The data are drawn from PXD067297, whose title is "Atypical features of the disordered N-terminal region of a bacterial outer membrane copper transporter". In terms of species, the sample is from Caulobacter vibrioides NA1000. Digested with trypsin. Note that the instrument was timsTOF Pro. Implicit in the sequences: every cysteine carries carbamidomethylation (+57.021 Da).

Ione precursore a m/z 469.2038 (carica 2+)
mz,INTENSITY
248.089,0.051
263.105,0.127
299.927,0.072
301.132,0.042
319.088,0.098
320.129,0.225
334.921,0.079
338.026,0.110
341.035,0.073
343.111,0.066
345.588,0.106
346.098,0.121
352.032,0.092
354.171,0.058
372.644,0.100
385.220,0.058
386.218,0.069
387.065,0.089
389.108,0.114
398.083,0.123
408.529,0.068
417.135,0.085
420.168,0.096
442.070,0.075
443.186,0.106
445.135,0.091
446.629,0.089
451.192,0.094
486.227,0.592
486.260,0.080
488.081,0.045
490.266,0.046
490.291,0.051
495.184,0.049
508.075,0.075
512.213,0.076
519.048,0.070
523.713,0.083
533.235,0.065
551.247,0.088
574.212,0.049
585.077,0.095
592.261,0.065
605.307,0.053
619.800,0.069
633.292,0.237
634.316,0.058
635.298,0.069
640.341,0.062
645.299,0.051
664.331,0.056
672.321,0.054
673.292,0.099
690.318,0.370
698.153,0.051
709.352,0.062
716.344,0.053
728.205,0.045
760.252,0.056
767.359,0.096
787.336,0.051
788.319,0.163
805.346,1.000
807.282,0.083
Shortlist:
1. RDVDFGDN (prob. 90%)
PTMs: none | Precursor mass error: -0.7 ppm | Source protein: Transmembrane protein (CCNA_00503, A0A0H3C3W3) | Precursor neutral mass: 936.393 Da | Stretches of unproven order: R1-D4
Annotated peaks: y2 at 248.09 | b4 at 486.23 | b5 at 633.29 | b6 at 690.32 | b7 at 805.35 | b3-NH3 at 354.17 | b6-H2O at 672.32 | b6-NH3 at 673.29 | b7-H2O at 787.34 | b7-NH3 at 788.32